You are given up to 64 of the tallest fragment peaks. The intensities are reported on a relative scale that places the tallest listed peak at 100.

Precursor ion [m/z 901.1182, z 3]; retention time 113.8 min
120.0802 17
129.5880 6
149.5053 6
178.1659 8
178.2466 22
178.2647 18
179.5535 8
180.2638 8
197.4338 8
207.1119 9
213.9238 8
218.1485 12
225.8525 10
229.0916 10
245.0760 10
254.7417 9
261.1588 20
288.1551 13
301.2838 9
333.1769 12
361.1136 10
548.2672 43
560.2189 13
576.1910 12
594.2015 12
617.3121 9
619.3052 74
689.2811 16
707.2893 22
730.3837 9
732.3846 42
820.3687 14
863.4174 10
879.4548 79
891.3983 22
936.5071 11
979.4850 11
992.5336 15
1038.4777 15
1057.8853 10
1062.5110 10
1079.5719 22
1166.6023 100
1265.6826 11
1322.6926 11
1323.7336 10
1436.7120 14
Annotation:
218.1485  y2 +AK
333.1769  y3 +D
548.2672  y5 +SQ
619.3052  y6 +A
732.3846  y7 +I
879.4548  y8 +F
992.5336  y9 +L
1079.5719  y10 +S
1166.6023  y11 +S
1265.6826  y12 +V
1322.6926  y13 +G
1436.7120  y14 +N
594.2015  b5
707.2893  b6 +I
820.3687  b7 +I
891.3983  b8 +A
1038.4777  b9 +F
576.1910  b5-18
689.2811  b6-18
207.1119  a2
863.4174  a8
229.0916  NN internal
245.0760  DE internal
261.1588  FL internal
288.1551  SSL internal
120.0802  imm. F
Possible sequences:
1. FSDDEIIAFLNNGVSSLFIASQDAK (confidence 0.99)
Elemental formula: C121H185N29O41
Theoretical neutral mass: 2700.3283 Da
Error: +1.7 ppm
Bond coverage: 17 of 24
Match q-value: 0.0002
Measured neutral mass: 2700.333 Da
Order taken from the database: F1-E5, L10-N11, S21-Q22, A24-K25

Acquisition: Experimental condition: organism: Saccharomyces cerevisiae. Protein cleavage by trypsin. Ions fragmented via HCD.